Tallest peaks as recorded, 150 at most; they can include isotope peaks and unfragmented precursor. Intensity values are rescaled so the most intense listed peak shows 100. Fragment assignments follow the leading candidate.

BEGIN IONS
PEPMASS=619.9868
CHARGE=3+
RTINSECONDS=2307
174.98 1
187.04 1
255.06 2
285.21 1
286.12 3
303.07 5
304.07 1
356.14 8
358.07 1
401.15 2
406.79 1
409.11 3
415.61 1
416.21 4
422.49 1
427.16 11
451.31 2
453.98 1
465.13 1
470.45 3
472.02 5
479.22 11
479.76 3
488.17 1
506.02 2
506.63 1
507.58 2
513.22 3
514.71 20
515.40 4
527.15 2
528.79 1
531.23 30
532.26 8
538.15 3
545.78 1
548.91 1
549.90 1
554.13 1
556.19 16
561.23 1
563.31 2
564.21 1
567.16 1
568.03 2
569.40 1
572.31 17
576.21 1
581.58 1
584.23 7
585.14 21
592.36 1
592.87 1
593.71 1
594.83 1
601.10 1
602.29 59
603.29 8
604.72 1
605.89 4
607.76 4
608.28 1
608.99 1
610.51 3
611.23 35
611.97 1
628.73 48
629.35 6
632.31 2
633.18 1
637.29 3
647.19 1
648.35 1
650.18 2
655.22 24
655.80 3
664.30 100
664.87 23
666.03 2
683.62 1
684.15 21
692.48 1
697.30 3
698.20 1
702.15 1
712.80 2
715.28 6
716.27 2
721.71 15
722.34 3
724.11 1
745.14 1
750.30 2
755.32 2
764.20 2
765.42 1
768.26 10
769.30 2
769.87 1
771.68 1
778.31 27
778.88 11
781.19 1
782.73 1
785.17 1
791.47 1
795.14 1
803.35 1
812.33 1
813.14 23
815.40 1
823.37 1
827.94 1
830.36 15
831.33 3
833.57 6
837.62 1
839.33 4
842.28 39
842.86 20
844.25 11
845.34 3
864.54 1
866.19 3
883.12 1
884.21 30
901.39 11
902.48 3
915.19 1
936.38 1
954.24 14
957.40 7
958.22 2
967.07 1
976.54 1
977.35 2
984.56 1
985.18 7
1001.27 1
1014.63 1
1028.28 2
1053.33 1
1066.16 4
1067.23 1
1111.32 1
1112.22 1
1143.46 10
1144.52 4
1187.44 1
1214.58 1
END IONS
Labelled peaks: [(286.12, "y2-NH3"), (303.07, "y2"), (416.21, "y3"), (479.22, "b8^2"), (513.22, "y4-H2O"), (514.71, "b9^2"), (531.23, "y4"), (532.26, "y4+i"), (572.31, "b10^2 or y10-H2O^2"), (584.23, "y5-H2O"), (585.14, "y5-NH3"), (602.29, "y5"), (603.29, "y5+i"), (628.73, "b11^2"), (655.22, "b12-H2O^2"), (664.30, "b12^2"), (715.28, "y6"), (716.27, "y6+i"), (721.71, "b13^2"), (778.31, "b14^2"), (830.36, "y7"), (831.33, "y7+i"), (842.28, "b15^2"), (844.25, "b7"), (845.34, "b7+i"), (901.39, "y8"), (902.48, "y8+i"), (957.40, "b8"), (958.22, "b8+i"), (1143.46, "b10")]
Putative peptide: RVPNDDFIADIADIQR - firm, 99%
PTMs: none
Matched intensity: 56%
Cleavages seen: 9 of 15
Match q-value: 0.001
Organism: Halobacterium salinarum
Specificity: one end was not made by the enzyme
Residues whose order the peaks leave open: R1-F7

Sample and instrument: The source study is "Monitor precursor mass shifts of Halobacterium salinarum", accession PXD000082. Species listed for the study: Halobacterium salinarum and Homo sapiens. Sample details: strain: NRC-1; material: gas vesicle-depleted cell lysate; medium: complex Halobacterium medium with trace metals (CM+). Protein digestion was performed with trypsin. Instrument and fragmentation method: LTQ Orbitrap, CID. Fragment masses are of low resolution, good to about 0.5 m/z.